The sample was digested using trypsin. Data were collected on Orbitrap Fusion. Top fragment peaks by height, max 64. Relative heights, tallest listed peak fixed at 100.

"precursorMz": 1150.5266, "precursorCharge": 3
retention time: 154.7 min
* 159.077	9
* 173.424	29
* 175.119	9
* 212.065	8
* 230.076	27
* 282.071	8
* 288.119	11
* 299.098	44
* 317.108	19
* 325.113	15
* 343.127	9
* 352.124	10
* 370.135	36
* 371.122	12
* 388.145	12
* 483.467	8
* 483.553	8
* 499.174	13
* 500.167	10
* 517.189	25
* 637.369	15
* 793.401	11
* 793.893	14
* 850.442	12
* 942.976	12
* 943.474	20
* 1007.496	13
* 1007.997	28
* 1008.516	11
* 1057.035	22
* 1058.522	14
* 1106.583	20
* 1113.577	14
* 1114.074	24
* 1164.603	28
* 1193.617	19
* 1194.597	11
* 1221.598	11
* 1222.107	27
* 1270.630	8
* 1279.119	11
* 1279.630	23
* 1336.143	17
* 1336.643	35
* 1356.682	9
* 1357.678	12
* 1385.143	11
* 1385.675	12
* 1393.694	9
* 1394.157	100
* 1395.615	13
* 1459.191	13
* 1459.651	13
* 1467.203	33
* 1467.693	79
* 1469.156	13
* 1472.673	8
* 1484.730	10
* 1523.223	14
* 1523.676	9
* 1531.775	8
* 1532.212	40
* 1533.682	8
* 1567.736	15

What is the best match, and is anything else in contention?
DNSAEFDNDDTIVEWLTQYSPEKDVTYVR [99%]

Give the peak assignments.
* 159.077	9 int SA
* 173.424	29 ?
* 175.119	9 y1
* 212.065	8 b2-H2O
* 230.076	27 b2
* 282.071	8 ?
* 288.119	11 int SAE
* 299.098	44 b3-H2O
* 317.108	19 b3
* 325.113	15 ?
* 343.127	9 ?
* 352.124	10 ?
* 370.135	36 b4-H2O
* 371.122	12 b4-NH3
* 388.145	12 b4
* 483.467	8 ?
* 483.553	8 ?
* 499.174	13 b5-H2O
* 500.167	10 b5-NH3
* 517.189	25 b5
* 637.369	15 y5
* 793.401	11 y13++
* 793.893	14 ?
* 850.442	12 ?
* 942.976	12 y15++
* 943.474	20 y15++ isotope
* 1007.496	13 y16++
* 1007.997	28 y16++ isotope
* 1008.516	11 ?
* 1057.035	22 y17++
* 1058.522	14 ?
* 1106.583	20 y9
* 1113.577	14 y18++
* 1114.074	24 y18++ isotope
* 1164.603	28 ?
* 1193.617	19 y10
* 1194.597	11 ?
* 1221.598	11 y20++
* 1222.107	27 y20++ isotope
* 1270.630	8 y21-NH3++
* 1279.119	11 y21++
* 1279.630	23 y21++ isotope
* 1336.143	17 y22++
* 1336.643	35 y22++ isotope
* 1356.682	9 y11
* 1357.678	12 y11 isotope
* 1385.143	11 y23-NH3++
* 1385.675	12 ?
* 1393.694	9 ?
* 1394.157	100 ?
* 1395.615	13 ?
* 1459.191	13 ?
* 1459.651	13 ?
* 1467.203	33 y24++
* 1467.693	79 y12-NH3
* 1469.156	13 ?
* 1472.673	8 ?
* 1484.730	10 y12
* 1523.223	14 y25-NH3++
* 1523.676	9 ?
* 1531.775	8 ?
* 1532.212	40 ?
* 1533.682	8 ?
* 1567.736	15 ?

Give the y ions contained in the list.
y1, y5, y9, y10, y11, y12, y13, y15, y16, y17, y18, y20, y21, y22 and y24.

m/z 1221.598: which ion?
The identity of the m/z 1221.598 peak is y20++: the last 20 residues (DTIVEWLTQYSPEKDVTYVR), charge 2+.

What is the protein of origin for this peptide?
ATP-binding cassette domain-containing protein (ABID13_001778, A0A3E2VEN5, Enterocloster citroniae), residues 390 to 418.

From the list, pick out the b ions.
b2, b3, b4 and b5.